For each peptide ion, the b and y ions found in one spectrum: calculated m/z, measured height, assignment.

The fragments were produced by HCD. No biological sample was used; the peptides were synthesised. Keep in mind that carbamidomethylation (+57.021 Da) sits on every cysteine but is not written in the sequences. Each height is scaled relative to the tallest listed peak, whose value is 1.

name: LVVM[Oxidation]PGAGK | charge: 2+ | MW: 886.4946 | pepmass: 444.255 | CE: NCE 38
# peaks
147.113; I=0.39 = y1
204.134; I=0.14 = y2
213.160; I=0.19 = b2
275.171; I=0.18 = y3
332.193; I=0.09 = y4
429.246; I=1.00 = y5
576.281; I=0.08 = y6
675.349; I=0.04 = y7

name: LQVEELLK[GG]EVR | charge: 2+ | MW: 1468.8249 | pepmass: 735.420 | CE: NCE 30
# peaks
175.119; I=0.14 = y1
242.150; I=1.00 = b2
274.187; I=0.14 = y2
341.218; I=0.19 = b3
403.230; I=0.18 = y3
436.272; I=0.01 = y6++
470.261; I=0.06 = b4
500.793; I=0.02 = y7++
565.314; I=0.02 = y8++
599.304; I=0.06 = b5
614.848; I=0.10 = y9++
645.368; I=0.32 = y4
678.878; I=0.09 = y10++
712.388; I=0.08 = b6
758.452; I=0.38 = y5
825.472; I=0.02 = b7
871.536; I=0.31 = y6
1000.579; I=0.41 = y7
1067.609; I=0.03 = b8
1129.621; I=0.74 = y8
1196.652; I=0.02 = b9
1228.690; I=0.98 = y9
1295.721; I=0.01 = b10
1356.748; I=0.02 = y10

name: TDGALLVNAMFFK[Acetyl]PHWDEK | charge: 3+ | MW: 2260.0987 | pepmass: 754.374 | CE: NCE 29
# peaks
147.113; I=0.07 = y1
217.082; I=0.37 = b2
274.103; I=0.55 = b3
276.155; I=0.19 = y2
345.140; I=0.39 = b4
391.182; I=0.09 = y3
458.225; I=0.22 = b5
577.262; I=0.10 = y4
638.311; I=0.07 = y9++
714.321; I=0.10 = y5
739.350; I=0.10 = y11++
796.372; I=0.30 = y12++
811.373; I=1.00 = y6
845.906; I=0.21 = y13++
902.448; I=0.09 = y14++
958.990; I=0.12 = y15++
981.479; I=0.31 = y7
1128.547; I=0.34 = y8
1275.616; I=0.43 = y9
1406.656; I=0.22 = y10
1477.693; I=0.08 = y11

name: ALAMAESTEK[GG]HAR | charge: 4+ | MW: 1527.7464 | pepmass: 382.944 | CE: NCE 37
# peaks
175.119; I=0.63 = y1
185.128; I=0.59 = b2
246.156; I=0.53 = y2
256.166; I=0.48 = b3
313.180; I=0.07 = y4++
377.701; I=0.05 = y5++
383.215; I=1.00 = y3
387.206; I=0.07 = b4
428.225; I=0.18 = y6++
471.741; I=0.20 = y7++
536.263; I=0.07 = y8++
625.353; I=0.53 = y4
754.395; I=0.42 = y5
855.443; I=0.22 = y6
942.475; I=0.38 = y7
1071.518; I=0.08 = y8
1142.555; I=0.05 = y9